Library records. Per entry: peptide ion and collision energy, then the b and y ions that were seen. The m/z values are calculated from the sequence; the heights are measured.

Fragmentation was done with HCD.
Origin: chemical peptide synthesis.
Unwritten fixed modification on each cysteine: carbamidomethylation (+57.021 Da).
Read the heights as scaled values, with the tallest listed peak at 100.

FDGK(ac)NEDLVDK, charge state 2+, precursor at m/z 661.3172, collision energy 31
ion 1174.56: 33 y10+
ion 1059.53: 60 y9+
ion 1002.51: 11 y8+
ion 961.43: 3 b8+
ion 848.34: 6 b7+
ion 832.40: 100 y7+
ion 718.36: 27 y6+
ion 604.27: 2 b5+
ion 589.32: 25 y5+
ion 587.78: 2 y10++
ion 530.27: 7 y9++
ion 501.76: 6 y8++
ion 490.23: 11 b4+
ion 474.29: 25 y4+
ion 361.21: 37 y3+
ion 320.12: 5 b3+
ion 263.10: 38 b2+
ion 262.14: 76 y2+
ion 147.11: 30 y1+

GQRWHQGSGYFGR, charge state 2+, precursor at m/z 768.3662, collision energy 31
ion 1361.61: 43 b12+
ion 1304.59: 14 b11+
ion 1194.54: 95 y10+
ion 1157.52: 29 b10+
ion 1008.46: 71 y9+
ion 871.41: 81 y8+
ion 793.39: 33 b6+
ion 743.35: 90 y7+
ion 739.86: 14 y12++
ion 686.33: 19 y6+
ion 681.31: 33 b12++
ion 675.83: 24 y11++
ion 665.33: 57 b5+
ion 652.80: 38 b11++
ion 599.29: 29 y5+
ion 597.78: 33 y10++
ion 579.27: 38 b10++
ion 528.27: 24 b4+
ion 504.74: 19 y9++
ion 497.73: 29 b9++
ion 379.21: 10 y3+
ion 342.19: 100 b3+
ion 232.14: 19 y2+
ion 186.09: 14 b2+
ion 175.12: 90 y1+

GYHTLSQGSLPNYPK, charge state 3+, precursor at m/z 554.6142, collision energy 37
ion 931.43: 5 b9+
ion 875.46: 13 y8+
ion 844.39: 5 b8+
ion 818.44: 4 y7+
ion 731.41: 9 y6+
ion 659.31: 10 b6+
ion 618.32: 100 y5+
ion 572.28: 15 b5+
ion 521.27: 11 y4+
ion 459.20: 18 b4+
ion 407.23: 24 y3+
ion 358.15: 15 b3+
ion 309.67: 23 y5++
ion 244.17: 51 y2+
ion 147.11: 17 y1+

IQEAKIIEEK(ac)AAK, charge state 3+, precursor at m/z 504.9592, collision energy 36
ion 1071.64: 8 y9+
ion 943.55: 56 y8+
ion 925.54: 4 b8+
ion 830.46: 100 y7+
ion 717.38: 69 y6+
ion 700.39: 6 y12++
ion 683.41: 5 b6+
ion 588.34: 29 y5+
ion 570.32: 6 b5+
ion 536.32: 14 y9++
ion 459.29: 21 y4+
ion 371.19: 9 b3+
ion 289.19: 26 y3+
ion 242.15: 34 b2+
ion 218.15: 26 y2+
ion 147.11: 50 y1+

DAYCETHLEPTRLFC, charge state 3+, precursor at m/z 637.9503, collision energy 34
ion 1402.68: 3 y11+
ion 1273.64: 5 y10+
ion 1172.59: 10 y9+
ion 1035.53: 37 y8+
ion 922.45: 45 y7+
ion 877.31: 1 b7+
ion 863.39: 23 y13++
ion 793.40: 100 y6+
ion 781.86: 52 y12++
ion 701.84: 10 y11++
ion 696.35: 6 y5+
ion 637.32: 14 y10++
ion 595.30: 4 y4+
ion 586.80: 25 y9++
ion 510.17: 5 b4+
ion 439.20: 1 y3+
ion 397.20: 11 y6++
ion 350.13: 11 b3+
ion 326.12: 10 y2+
ion 187.07: 36 b2+
ion 179.05: 32 y1+

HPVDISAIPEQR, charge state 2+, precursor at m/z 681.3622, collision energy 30
ion 1224.66: 50 y11+
ion 1127.61: 82 y10+
ion 1059.55: 4 b10+
ion 1028.54: 75 y9+
ion 913.51: 39 y8+
ion 833.45: 14 b8+
ion 800.43: 54 y7+
ion 720.37: 4 b7+
ion 713.39: 18 y6+
ion 649.33: 4 b6+
ion 642.36: 14 y5+
ion 612.83: 39 y11++
ion 562.30: 7 b5+
ion 530.28: 7 b10++
ion 529.27: 46 y4+
ion 449.21: 7 b4+
ion 334.19: 11 b3+
ion 303.18: 43 y2+
ion 235.12: 100 b2+
ion 175.12: 11 y1+

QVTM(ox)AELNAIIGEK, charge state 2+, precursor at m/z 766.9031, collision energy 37
ion 1305.67: 6 y12+
ion 1204.62: 4 y11+
ion 1057.59: 37 y10+
ion 986.55: 25 y9+
ion 857.51: 31 y8+
ion 744.43: 31 y7+
ion 676.30: 5 b6+
ion 630.38: 22 y6+
ion 559.34: 26 y5+
ion 547.25: 4 b5+
ion 476.22: 3 b4+
ion 446.26: 100 y4+
ion 333.18: 97 y3+
ion 329.18: 12 b3+
ion 276.16: 12 y2+
ion 228.13: 36 b2+
ion 147.11: 39 y1+